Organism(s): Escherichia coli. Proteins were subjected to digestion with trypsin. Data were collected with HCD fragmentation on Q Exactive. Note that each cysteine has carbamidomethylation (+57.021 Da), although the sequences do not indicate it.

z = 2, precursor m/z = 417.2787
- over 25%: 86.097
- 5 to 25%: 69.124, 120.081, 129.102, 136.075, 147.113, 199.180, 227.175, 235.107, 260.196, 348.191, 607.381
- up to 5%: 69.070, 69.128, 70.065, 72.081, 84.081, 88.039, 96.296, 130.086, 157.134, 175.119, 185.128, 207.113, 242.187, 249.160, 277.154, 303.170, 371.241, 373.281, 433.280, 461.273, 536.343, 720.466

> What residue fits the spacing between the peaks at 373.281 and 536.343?
The spacing comes out at 163.062. That corresponds to tyrosine (Y), residue mass 163.063.

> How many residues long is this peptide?
Residue count: 7.

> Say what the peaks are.
y_1+ at 147.113, y_2+ at 260.196, y_3+ at 373.281, y_4+ at 536.343, y_5+ at 607.381, y_6+ at 720.466, b_2+ at 227.175, b_4+ at 461.273, y_1-H2O+ at 129.102, y_1-NH3+ at 130.086, y_2-H2O+ at 242.187, a_2+ at 199.180, a_4+ at 433.280, int LA-CO at 157.134, int LA at 185.128, int AY-CO at 207.113, int AY at 235.107, int YL-CO at 249.160, int YL at 277.154, int LAY at 348.191, Imm-K-NH3 at 84.081, Imm-L/I at 86.097, Imm-Y at 136.075

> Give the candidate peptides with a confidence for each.
ILAYLLK
Estimated confidence: 99%

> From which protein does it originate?
Glyceraldehyde-3-phosphate dehydrogenase C (gapC, P58072), residues 40 to 46.